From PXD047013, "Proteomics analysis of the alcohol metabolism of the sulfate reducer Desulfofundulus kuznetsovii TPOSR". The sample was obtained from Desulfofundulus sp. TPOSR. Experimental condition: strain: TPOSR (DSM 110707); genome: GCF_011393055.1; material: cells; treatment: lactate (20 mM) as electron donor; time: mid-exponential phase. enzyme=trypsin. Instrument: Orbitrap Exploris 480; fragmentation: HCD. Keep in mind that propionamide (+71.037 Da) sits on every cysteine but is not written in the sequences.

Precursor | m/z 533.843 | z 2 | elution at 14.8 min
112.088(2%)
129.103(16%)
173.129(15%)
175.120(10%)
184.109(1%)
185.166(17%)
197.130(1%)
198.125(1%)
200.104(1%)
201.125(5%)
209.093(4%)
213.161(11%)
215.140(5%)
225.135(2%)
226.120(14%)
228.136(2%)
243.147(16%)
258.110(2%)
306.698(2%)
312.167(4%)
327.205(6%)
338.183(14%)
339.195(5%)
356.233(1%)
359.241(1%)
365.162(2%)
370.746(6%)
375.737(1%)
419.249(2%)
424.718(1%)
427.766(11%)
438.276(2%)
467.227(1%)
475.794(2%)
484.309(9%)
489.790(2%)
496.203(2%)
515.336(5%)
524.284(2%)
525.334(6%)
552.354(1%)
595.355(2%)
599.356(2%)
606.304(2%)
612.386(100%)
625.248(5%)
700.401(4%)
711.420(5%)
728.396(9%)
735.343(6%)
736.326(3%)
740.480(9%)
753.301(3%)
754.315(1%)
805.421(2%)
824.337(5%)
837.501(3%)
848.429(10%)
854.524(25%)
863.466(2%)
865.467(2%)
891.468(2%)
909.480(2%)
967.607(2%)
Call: VLNKPGVLAR [99%]
Modified residues: none
Chemical formula: C48H87N15O12
Calculated mass: 1065.6659 Da
Matched intensity: 60%
Bond coverage: 7 of 9
Stretches of unproven order: G6-V7, L8-A9
Ion assignments: y(1) 175.120 | y(3) 359.241 | y(5) 515.336 | y(6) 612.386 | y(6)²⁺ 306.698 | y(7) 740.480 | y(7)²⁺ 370.746 | y(8) 854.524 | y(8)²⁺ 427.766 | y(9) 967.607 | y(9)²⁺ 484.309 | b(2) 213.161 | b(3) 327.205 | b(5) 552.354 | y(6)-NH3 595.355 | y(8)-NH3 837.501 | y(8)-NH3²⁺ 419.249 | y(9)-NH3²⁺ 475.794 | b(4)-NH3 438.276 | a(2) 185.166 | p-NH3²⁺ 525.334 | internal LN 228.136 | internal NK 243.147 | internal LNK 356.233 | imm. R-NH3 112.088